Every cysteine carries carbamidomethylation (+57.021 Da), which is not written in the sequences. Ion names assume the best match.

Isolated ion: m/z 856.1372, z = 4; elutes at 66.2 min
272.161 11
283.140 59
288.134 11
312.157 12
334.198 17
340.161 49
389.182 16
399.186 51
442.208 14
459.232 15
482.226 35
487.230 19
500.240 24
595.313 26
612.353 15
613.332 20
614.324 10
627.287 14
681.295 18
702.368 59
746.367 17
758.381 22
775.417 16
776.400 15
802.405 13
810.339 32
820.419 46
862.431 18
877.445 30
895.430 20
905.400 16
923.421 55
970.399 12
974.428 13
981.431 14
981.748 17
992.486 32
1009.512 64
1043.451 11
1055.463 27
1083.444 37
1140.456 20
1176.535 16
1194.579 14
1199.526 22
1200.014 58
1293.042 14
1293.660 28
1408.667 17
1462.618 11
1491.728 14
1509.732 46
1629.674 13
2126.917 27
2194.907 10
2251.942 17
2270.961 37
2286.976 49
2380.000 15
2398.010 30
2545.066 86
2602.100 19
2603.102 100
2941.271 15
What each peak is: b22 (2545.066) | PGQ internal (283.140) | b8 (923.421) | GPGQ internal (340.161) | y8 (820.419) | b9 (1083.444) | b7 (810.339) | b21 (2398.010) | y9 (877.445) | a9 (1055.463) | b21²⁺ (1199.526) | b10 (1140.456) | a8 (895.430) | PGQGF internal (487.230) | b23 (2602.100) | b6 (681.295) | y3 (334.198) | b20-H2O (2251.942) | b8-H2O (905.400) | b21-H2O (2380.000) | b27 (2941.271) | b23-NH3²⁺ (1293.042) | y8-H2O (802.405) | b17²⁺ (970.399) | b27-NH3²⁺ (1462.618) | b19-H2O (2194.907)
Possible identities: {"HAKDNDELCGPYEVHSSWSGQFGPGQGFTTL": 0.90}
Bond coverage: 11 of 30
Source protein: Uncharacterized protein (SMACR_09183, A0A8S8ZJQ0)
Species: Sordaria macrospora
Precursor neutral mass: 3420.520 Da
Peptide ends: one end was not made by the enzyme

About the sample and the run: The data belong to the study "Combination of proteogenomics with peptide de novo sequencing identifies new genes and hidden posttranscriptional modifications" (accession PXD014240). Source species: Sordaria macrospora. The sample: strain: R19027 (wild type); genotype: wild type; genome: PRJNA391581; material: mycelium; time: 7 days; medium: BMM liquid medium; method: trypsin digestion, pH 8. The proteins underwent trypsin digestion.